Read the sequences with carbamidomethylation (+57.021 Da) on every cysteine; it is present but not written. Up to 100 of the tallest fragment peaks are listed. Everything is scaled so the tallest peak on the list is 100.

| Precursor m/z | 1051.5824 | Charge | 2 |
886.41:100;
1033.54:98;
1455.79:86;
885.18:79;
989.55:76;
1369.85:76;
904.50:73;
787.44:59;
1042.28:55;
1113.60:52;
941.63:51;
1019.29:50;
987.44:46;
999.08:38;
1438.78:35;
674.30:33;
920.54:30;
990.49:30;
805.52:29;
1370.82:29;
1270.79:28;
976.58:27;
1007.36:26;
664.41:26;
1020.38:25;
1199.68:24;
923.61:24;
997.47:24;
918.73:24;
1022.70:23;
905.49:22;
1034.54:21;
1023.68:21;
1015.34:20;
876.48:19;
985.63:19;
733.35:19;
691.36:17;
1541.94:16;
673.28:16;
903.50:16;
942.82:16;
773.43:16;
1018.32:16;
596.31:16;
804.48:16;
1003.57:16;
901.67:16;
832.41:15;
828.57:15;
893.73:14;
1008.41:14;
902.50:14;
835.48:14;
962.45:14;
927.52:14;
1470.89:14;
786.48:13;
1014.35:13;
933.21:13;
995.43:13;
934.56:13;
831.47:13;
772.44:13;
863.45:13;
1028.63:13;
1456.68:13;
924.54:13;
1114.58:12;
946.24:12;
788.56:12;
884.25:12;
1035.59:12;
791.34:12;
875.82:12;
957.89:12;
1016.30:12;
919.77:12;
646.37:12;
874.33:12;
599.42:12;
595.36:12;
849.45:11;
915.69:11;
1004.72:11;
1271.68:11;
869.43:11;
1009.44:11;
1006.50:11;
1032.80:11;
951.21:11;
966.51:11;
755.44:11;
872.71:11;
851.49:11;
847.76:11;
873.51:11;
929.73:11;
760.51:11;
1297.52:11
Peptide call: VLNHLSPDLPLAVTANLIDS (prob. 0.99)
Calculated mass: 2101.1419 Da
Mass error: +4.0 ppm
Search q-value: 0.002
Residues whose order the peaks leave open: V1-S6, P7-D8, P10-L11, N16-L17
Annotation:
b6-H2O: 646.37
b6: 664.41
y7: 733.35
y8: 832.41
b8: 876.48
b17(2+): 885.18
y9: 903.50
b18(2+): 941.63
b9: 989.55
b9 M+1: 990.49
b19(2+): 999.08
precursor-H2O(2+): 1042.28
y11: 1113.60
y11 M+1: 1114.58
b11: 1199.68
b12: 1270.79
b12 M+1: 1271.68
b13: 1369.85
b13 M+1: 1370.82
y14: 1438.78
b14: 1470.89
b15: 1541.94

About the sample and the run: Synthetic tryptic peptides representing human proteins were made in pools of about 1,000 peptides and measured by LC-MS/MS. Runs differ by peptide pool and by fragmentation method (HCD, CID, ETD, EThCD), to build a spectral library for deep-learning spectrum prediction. Experimental condition: run type: standard; material: synthetic tryptic peptide pool. Mass spectrometer: Orbitrap Fusion ETD. Fragmentation method: CID. Fragment tolerance: 0.5 m/z. Source: synthetic peptides.